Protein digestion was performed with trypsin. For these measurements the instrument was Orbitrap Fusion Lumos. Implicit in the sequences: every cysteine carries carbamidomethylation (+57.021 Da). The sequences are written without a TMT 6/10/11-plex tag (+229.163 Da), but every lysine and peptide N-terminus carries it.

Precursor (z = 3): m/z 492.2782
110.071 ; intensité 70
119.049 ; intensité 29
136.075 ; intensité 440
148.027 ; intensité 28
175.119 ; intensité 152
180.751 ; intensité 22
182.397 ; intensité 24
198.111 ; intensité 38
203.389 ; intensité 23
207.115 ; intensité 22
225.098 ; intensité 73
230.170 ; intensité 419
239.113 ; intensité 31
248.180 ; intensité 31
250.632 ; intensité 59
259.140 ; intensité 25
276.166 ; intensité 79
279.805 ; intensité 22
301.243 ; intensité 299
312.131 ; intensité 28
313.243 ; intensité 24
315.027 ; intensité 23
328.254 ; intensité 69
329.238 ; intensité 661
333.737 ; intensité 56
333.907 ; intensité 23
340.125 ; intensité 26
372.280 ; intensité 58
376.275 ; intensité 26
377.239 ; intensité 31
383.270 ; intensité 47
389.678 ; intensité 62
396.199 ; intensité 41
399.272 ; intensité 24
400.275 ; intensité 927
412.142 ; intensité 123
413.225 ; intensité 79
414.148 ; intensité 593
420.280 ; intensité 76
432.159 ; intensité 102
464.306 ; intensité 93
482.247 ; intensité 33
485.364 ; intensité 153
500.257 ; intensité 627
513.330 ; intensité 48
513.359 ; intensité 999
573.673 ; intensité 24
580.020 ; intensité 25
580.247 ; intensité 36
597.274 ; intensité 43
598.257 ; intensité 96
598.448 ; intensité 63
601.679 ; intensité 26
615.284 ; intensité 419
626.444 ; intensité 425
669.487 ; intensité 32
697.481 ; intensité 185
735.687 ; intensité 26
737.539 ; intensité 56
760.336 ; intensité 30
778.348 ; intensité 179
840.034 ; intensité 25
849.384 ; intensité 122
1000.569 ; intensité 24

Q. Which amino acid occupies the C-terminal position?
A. Arginine, written R.

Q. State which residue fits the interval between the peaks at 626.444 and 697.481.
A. The spacing of 71.037 matches alanine (A), whose residue mass is 71.037.

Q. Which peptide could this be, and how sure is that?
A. VAILAYN[Deamidated]SHTR - confident, 99%

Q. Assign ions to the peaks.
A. 110.071 -> imm H; 136.075 -> imm Y; 175.119 -> y1; 198.111 -> y3-H2O(2+); 207.115 -> y3(2+); 225.098 -> SH internal; 230.170 -> intact tag; 239.113 -> HT internal; 250.632 -> y4(2+); 259.140 -> y2-NH3; 276.166 -> y2; 301.243 -> a1; 329.238 -> b1; 340.125 -> N[Deamidated]SH internal; 372.280 -> a2; 389.678 -> y6(2+); 396.199 -> y3-NH3; 400.275 -> b2; 413.225 -> y3; 482.247 -> y4-H2O; 485.364 -> a3; 500.257 -> y4; 513.359 -> b3; 597.274 -> y5-H2O; 598.257 -> y5-NH3; 598.448 -> a4; 615.284 -> y5; 626.444 -> b4; 669.487 -> a5; 697.481 -> b5; 760.336 -> y6-H2O; 778.348 -> y6; 849.384 -> y7

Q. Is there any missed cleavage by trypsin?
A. No missed sites.

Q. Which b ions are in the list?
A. b1, b2, b3, b4 and b5.

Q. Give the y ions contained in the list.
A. y1, y2, y3, y4, y5, y6 and y7.